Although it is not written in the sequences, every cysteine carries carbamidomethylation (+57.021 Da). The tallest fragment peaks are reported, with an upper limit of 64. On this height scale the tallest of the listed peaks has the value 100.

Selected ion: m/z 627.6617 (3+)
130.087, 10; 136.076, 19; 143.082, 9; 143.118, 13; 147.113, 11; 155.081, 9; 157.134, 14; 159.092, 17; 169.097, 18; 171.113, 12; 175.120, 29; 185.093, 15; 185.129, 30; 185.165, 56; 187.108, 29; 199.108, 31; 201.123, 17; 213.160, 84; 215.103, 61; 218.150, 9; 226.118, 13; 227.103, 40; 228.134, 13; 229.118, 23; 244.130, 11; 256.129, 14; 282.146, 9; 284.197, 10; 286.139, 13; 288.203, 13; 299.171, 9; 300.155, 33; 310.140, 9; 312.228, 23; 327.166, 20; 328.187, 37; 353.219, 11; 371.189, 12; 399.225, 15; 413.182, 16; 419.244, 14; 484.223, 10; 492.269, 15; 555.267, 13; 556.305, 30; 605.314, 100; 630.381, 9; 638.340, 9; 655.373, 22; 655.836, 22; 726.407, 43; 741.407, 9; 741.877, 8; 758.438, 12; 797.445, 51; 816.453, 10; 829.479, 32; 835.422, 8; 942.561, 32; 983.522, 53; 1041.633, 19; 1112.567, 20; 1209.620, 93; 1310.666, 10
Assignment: VDLAATTPEWAAVHMLR [very strong]
Calculated monoisotopic mass: 1879.9615 Da | Bonds covered: 14 of 16 | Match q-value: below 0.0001 | Observed mass: 1879.963 Da | Residues the ladder does not order: V1-D2, A5-T6
Labelled peaks: 143.082 -> int(AA); 143.118 -> int(AV-CO); 157.134 -> int(LA-CO); 159.092 -> imm W; 171.113 -> int(AV); 175.120 -> y1; 185.129 -> int(LA); 187.108 -> a2; 199.108 -> int(TP); 201.123 -> int(DL-CO); 215.103 -> b2; 226.118 -> int(AAT-H2O); 227.103 -> int(PE); 229.118 -> int(DL); 244.130 -> int(AAT); 288.203 -> y2; 300.155 -> int(DLA); 328.187 -> b3; 399.225 -> b4; 413.182 -> int(PEW); 419.244 -> y3; 484.223 -> int(PEWA); 492.269 -> y8++; 556.305 -> y4; 605.314 -> y10++; 638.340 -> y5-NH3; 655.373 -> y5; 655.836 -> y11++; 726.407 -> y6; 741.877 -> y13++; 797.445 -> y7; 983.522 -> y8; 1112.567 -> y9; 1209.620 -> y10; 1310.666 -> y11

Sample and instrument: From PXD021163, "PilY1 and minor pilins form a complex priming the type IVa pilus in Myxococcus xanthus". Organism: Myxococcus xanthus DK 1622. Conditions of this sample: strain: DK1622 derivative. The peptides come from proteins digested with trypsin. The spectra were recorded on Q Exactive.